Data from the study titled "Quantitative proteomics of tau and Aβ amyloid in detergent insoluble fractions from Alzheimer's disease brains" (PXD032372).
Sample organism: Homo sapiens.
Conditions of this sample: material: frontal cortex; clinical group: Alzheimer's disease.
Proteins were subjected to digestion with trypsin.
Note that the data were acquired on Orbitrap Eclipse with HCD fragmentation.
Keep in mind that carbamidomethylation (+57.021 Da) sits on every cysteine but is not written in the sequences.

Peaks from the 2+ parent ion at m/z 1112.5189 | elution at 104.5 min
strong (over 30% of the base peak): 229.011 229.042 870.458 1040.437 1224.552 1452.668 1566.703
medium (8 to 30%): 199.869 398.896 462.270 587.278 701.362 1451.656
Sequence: WNPFIDNIIASCSEDTSVR, 90%
Formula: C96H146N26O33S
Calculated monoisotopic mass: 2223.0266 Da
Mass error: -1.5 ppm
Intensity explained: 56%
Cleavages seen: 5 of 18
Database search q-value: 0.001
Species: Homo sapiens
Measured neutral mass: 2223.023 Da
Order not fixed by the main ion series: W1-I5, N7-I8, I9-A10, S11-D15, T16-R19
Labelled peaks: 462.270: y4 | 587.278: int PFIDN | 1040.437: y9 | 1224.552: y11 | 1451.656: y13 | 1452.668: y13 13C | 1566.703: y14